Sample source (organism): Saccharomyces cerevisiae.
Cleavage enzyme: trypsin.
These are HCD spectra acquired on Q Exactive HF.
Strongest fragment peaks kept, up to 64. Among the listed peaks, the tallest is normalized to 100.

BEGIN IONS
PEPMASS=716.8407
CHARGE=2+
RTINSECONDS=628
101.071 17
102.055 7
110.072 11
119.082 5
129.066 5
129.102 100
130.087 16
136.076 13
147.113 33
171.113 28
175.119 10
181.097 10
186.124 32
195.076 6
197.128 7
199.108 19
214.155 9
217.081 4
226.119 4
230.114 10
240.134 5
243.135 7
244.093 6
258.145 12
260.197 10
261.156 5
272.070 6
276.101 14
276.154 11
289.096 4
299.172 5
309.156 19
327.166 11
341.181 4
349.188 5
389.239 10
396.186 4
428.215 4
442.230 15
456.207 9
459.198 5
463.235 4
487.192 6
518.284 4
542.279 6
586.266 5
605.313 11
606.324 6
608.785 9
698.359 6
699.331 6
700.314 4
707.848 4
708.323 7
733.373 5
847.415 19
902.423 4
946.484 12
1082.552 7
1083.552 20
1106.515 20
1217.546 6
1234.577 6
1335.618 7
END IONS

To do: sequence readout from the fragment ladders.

Since the precursor at m/z 716.8407 has charge 2+, its neutral mass is 1431.667 Da.

y series (read from the C-terminus; start 19.018, water plus a proton):
y1 147.113: +128.095 = K
y2 276.154: +129.041 = E
y3 389.239: +113.085 = L/I
y4 518.284: +129.045 = E
y5 605.313: +87.029 = S
y6 733.373: +128.060 = Q
y7 847.415: +114.042 = N
y8 946.484: +99.069 = V
y9 1106.515: +160.031 = C(+57.02)
y10 1234.577: +128.062 = Q
y11 1335.618: +101.041 = T
End of the y ladder to MH+: 97.06 = P

b ions: N-terminus first, starting mass one proton (1.007):
b2 199.108: +198.101 = maybe P + T; order not shown
b3 327.166: +128.058 = Q
b4 487.192: +160.026 = C(+57.02)
b5 586.266: +99.074 = V
b6 700.314: +114.048 = N

PTQC[Carbamidomethyl]VNQSELEK is the matched peptide, and its calculated mass is 1431.666 Da. Note that the steps do not separate L from I.

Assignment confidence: 99%
Annotation:
101.071  Q immonium
102.055  E immonium
129.102  y1-H2O
130.087  y1-NH3
147.113  y1
171.113  a2
181.097  b2-H2O
199.108  b2
217.081  internal SE
230.114  internal TQ
243.135  internal EL
258.145  y2-H2O
276.154  y2
289.096  internal QC[Carbamidomethyl]
299.172  a3
309.156  b3-H2O
327.166  b3
389.239  y3
487.192  b4
518.284  y4
586.266  b5
605.313  y5
608.785  y10-H2O^2+
700.314  b6
708.323  p-NH3^2+
733.373  y6
847.415  y7
946.484  y8
1106.515  y9
1217.546  y10-NH3
1234.577  y10
1335.618  y11